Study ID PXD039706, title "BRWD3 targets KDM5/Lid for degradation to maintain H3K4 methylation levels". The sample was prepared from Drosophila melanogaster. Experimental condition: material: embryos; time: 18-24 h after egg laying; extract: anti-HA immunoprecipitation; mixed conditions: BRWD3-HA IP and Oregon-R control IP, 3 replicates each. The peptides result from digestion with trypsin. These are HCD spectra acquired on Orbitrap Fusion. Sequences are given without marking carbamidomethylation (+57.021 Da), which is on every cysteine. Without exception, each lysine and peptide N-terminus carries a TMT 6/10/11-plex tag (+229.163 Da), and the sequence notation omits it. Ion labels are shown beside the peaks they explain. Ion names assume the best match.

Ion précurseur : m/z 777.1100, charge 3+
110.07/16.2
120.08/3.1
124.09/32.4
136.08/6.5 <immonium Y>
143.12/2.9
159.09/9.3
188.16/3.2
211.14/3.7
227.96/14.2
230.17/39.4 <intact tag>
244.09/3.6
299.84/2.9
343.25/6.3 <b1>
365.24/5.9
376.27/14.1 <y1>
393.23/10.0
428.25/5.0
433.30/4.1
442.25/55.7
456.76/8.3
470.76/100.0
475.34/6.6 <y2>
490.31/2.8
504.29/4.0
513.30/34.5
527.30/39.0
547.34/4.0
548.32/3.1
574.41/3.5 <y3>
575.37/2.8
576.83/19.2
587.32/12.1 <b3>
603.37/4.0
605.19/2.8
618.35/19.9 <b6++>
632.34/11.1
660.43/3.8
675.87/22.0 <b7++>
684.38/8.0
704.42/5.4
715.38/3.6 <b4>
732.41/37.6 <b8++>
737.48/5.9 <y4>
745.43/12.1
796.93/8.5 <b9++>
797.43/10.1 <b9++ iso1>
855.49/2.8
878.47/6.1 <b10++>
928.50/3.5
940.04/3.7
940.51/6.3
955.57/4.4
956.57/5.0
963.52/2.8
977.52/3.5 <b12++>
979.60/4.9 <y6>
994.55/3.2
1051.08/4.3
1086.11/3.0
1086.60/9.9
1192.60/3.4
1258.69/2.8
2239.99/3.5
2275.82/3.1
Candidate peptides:
1. LEDQKYDLEYVVK | high
Mods: only the fixed ones; Molecular formula: C99[13C]12H176N19[15N]3O31; Precursor mass error: -4.5 ppm; Intensity explained: 30%; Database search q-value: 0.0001; Measured neutral mass: 2328.308 Da